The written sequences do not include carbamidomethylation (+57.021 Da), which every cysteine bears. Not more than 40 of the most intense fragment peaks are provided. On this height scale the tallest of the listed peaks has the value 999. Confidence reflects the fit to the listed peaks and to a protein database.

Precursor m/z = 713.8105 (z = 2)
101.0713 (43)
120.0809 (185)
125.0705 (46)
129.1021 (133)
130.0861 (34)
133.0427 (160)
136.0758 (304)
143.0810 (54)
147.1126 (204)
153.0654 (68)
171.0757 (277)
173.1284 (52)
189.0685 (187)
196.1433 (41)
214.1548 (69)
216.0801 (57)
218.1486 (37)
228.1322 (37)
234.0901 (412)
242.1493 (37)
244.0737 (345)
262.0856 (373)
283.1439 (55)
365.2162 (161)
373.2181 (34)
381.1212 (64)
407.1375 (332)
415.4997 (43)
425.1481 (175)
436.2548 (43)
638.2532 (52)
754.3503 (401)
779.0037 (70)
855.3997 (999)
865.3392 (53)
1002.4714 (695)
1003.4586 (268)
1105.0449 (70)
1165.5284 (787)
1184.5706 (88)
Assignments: y1 at 147.1126, y2 at 218.1486, y3 at 365.2162, y4 at 436.2548, y7 at 754.3503, y8 at 855.3997, y9 at 1002.4714, y10 at 1165.5284, b2 at 262.0856, b3 at 425.1481, y1-H2O at 129.1021, y1-NH3 at 130.0861, b2-H2O at 244.0737, b3-H2O at 407.1375, a1 at 133.0427, a2 at 234.0901, imm F at 120.0809, imm Y at 136.0758
Match: CTYFTGCTAFAK, probability 0.99
Elemental formula: C63H91N15O19S2
Calculated mass: 1425.6057 Da
Precursor error: +0.5 ppm
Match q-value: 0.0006
Observed mass: 1425.606 Da

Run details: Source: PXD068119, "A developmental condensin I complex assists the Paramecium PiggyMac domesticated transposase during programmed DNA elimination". The sample was taken from Paramecium tetraurelia. Digestion was done with trypsin. Instrument = timsTOF Pro 2.